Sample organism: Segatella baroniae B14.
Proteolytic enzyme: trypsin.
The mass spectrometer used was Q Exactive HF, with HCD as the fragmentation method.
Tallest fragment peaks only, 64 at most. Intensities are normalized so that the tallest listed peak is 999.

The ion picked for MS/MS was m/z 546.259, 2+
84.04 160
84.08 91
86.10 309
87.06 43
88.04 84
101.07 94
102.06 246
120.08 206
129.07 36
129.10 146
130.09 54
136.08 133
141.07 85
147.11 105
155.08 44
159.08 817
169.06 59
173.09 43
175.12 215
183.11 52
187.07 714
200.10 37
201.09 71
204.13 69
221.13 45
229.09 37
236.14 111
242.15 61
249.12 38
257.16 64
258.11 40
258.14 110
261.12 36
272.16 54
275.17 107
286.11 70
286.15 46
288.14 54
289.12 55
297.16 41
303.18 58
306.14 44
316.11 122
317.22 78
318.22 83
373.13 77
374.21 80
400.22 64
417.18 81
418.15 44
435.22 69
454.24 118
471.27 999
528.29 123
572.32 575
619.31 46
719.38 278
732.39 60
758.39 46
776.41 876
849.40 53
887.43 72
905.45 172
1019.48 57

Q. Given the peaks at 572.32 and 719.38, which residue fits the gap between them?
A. Observed difference: 147.06. Matching residue: phenylalanine (F). Residue mass: 147.07.

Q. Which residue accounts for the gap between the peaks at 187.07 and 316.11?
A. gap=129.04; residue=glutamate (E); residue mass=129.04

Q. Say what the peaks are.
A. [(471.27, "y4"), (776.41, "y7"), (159.08, "a2"), (187.07, "b2"), (572.32, "y5"), (719.38, "y6"), (102.06, "imm(E)"), (175.12, "y1"), (120.08, "imm(F)"), (905.45, "y8"), (84.04, "imm(E-H2O)"), (316.11, "b3"), (454.24, "y4-NH3"), (101.07, "imm(Q)"), (88.04, "a1"), (374.21, "y3"), (373.13, "b4"), (887.43, "y8-H2O"), (201.09, "int. AE"), (169.06, "b2-H2O"), (303.18, "y2"), (758.39, "y7-H2O"), (221.13, "int. FT-CO"), (306.14, "int. GFT"), (173.09, "int. AE-CO"), (297.16, "int. PAQ"), (258.11, "int. AEG"), (249.12, "int. FT"), (200.10, "int. AQ")]

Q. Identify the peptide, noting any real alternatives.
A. DAEGFTPAQR
Match confidence: confident
Lower-ranked matches: -

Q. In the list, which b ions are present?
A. b2, b3 and b4.

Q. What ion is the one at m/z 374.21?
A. m/z 374.21 is y3: the last 3 residues (AQR), charge 1+.